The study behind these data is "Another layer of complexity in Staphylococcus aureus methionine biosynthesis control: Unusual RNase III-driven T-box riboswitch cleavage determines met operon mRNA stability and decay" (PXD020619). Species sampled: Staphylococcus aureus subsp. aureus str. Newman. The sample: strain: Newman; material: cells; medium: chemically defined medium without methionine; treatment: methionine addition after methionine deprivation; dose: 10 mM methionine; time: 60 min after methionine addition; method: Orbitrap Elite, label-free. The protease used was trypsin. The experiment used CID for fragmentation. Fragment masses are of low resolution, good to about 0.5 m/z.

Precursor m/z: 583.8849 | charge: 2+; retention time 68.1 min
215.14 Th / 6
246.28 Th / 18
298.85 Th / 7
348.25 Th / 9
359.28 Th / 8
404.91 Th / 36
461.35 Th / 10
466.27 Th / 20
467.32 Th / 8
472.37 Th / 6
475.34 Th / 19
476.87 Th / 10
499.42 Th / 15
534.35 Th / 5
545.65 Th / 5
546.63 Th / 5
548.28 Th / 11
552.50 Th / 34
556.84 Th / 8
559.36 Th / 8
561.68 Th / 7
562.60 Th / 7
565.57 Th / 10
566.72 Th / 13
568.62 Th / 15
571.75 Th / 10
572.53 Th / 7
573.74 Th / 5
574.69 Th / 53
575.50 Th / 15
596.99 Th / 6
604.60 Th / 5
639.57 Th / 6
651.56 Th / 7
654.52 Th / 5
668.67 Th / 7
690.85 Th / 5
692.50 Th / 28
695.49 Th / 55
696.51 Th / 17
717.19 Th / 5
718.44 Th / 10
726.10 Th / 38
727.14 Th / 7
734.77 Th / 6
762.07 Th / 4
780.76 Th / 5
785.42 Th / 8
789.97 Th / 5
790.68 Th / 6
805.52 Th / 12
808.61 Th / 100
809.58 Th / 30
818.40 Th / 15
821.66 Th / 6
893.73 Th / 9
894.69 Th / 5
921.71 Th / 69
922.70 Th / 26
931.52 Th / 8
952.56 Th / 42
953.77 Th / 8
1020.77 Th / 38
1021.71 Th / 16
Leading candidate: (cam)-RATIPVLIVK - moderate
Fragment ions: 246.28 (y2+); 359.28 (y3+); 404.91 (b7++); 461.35 (b8++); 472.37 (y4+); 499.42 (b4+); 574.69 (precursor-H2O++); 651.56 (y6-NH3+); 668.67 (y6+); 695.49 (b6+); 696.51 (b6+ M+1); 790.68 (b7-H2O+); 808.61 (b7+); 809.58 (b7+ M+1); 893.73 (a8+); 921.71 (b8+); 922.70 (b8+ M+1); 1020.77 (b9+); 1021.71 (b9+ M+1)